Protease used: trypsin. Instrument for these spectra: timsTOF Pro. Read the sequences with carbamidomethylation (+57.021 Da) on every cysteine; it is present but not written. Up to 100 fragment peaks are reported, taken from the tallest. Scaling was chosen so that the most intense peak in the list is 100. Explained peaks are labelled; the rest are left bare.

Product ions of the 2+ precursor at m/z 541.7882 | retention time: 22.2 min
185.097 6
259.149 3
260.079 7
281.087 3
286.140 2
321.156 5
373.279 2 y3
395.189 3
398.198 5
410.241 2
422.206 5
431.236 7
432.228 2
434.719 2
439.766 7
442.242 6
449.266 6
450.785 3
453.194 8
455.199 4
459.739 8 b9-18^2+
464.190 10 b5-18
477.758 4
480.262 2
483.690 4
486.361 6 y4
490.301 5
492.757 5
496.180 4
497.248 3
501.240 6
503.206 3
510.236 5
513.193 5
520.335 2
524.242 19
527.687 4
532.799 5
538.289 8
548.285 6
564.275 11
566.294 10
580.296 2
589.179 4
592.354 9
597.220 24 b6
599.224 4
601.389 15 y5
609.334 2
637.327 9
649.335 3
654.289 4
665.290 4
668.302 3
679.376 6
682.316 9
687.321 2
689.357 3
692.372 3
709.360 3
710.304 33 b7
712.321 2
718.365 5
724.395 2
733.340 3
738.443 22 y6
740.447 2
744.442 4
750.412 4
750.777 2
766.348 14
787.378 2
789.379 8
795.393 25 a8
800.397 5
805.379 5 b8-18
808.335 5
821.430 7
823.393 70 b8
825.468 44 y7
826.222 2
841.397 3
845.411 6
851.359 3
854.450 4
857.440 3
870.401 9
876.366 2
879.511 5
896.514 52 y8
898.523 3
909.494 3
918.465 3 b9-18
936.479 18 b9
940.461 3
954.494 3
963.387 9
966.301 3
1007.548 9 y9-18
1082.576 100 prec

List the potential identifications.
GEASHDLLLK
Estimated probability: 99%

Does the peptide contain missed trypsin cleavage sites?
No, none.